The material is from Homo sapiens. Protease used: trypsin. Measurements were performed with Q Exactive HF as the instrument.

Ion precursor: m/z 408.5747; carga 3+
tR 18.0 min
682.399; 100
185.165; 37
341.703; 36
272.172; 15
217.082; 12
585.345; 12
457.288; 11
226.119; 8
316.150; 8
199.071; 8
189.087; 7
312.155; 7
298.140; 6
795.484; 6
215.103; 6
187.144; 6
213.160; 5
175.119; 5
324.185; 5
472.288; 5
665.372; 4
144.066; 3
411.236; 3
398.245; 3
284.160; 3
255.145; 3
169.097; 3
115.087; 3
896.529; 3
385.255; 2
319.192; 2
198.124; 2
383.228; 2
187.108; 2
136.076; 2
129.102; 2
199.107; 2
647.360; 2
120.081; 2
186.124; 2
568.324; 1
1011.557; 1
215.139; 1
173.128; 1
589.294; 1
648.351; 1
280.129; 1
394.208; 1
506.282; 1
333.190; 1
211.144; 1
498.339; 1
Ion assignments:
* 175.119 = y1 +R
* 272.172 = y2 +P
* 457.288 = y3 +K[Carbamidomethyl]
* 585.345 = y4 +Q
* 682.399 = y5 +P
* 341.703 = y5++
* 795.484 = y6 +L
* 398.245 = y6++
* 896.529 = y7 +T
* 1011.557 = y8 +D
* 506.282 = y8++
* 213.160 = b2 +LV
* 255.145 = y2-NH3
* 568.324 = y4-NH3
* 665.372 = y5-NH3
* 333.190 = y5-NH3++
* 185.165 = a2
* 187.108 = internal-VD-CO
* 187.144 = internal-TL-CO
* 189.087 = internal-DT-CO
* 198.124 = internal-PQ-CO
* 199.071 = internal-DT-H2O
* 211.144 = internal-LP
* 215.103 = internal-VD
* 215.139 = internal-TL
* 217.082 = internal-DT
* 226.119 = internal-PQ
* 298.140 = internal-VDT-H2O
* 316.150 = internal-VDT
* 411.236 = internal-PQK[Carbamidomethyl]
Top candidate: LVDTLPQK[Carbamidomethyl]PR 0.90
Mods: carbamidomethylation on K8; Molecular formula: C54H94N16O16; Monoisotopic mass: 1222.7034 Da; Precursor mass error: -0.9 ppm; Share of listed intensity explained: 86%; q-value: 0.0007; Protein: Uteroglobin (SCGB1A1, P11684)